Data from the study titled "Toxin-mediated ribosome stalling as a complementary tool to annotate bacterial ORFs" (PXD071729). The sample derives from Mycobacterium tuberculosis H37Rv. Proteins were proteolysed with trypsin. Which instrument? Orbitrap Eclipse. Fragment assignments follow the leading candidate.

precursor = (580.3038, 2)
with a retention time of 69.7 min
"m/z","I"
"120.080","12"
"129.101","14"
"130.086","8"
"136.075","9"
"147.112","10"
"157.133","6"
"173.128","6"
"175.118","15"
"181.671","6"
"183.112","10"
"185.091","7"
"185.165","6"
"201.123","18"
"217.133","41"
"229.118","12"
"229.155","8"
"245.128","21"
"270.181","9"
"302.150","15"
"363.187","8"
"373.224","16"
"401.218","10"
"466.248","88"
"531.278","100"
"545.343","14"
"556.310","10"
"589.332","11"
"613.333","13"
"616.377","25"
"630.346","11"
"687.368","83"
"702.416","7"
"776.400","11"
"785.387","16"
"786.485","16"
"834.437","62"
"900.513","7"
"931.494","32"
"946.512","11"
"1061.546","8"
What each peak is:
m/z 147.112: y1 +K
m/z 363.187: y3 +SE
m/z 531.278: y5 +PA
m/z 630.346: y6 +V
m/z 687.368: y7 +G
m/z 834.437: y8 +F
m/z 931.494: y9 +P
m/z 466.248: y9++
m/z 229.118: b2 +ID
m/z 129.101: y1-H2O
m/z 130.086: y1-NH3
m/z 201.123: a2
m/z 217.133: int PF-CO
m/z 245.128: int PF
m/z 302.150: int PFG
m/z 401.218: int PFGV
m/z 120.080: imm(F)
What it could be: {"IDPFGVPASEK": "99%"}
Modifications: none
Chemical formula: C53H82N12O17
Theoretical neutral mass: 1158.5921 Da
Error: +0.8 ppm
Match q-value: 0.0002
Source protein: Conserved protein (Rv2315c, P71897)
Location: 129-139
Organism: Mycobacterium tuberculosis
Order not fixed by the main ion series: I1-D2, P7-A8, S9-E10
Probable co-eluting peptide: VDC(cam)GLAGTVLR/2 at m/z 580.81, with y1 175.118, y5 545.343, y6 616.377, y8 786.485, y9 946.512, y10 1061.546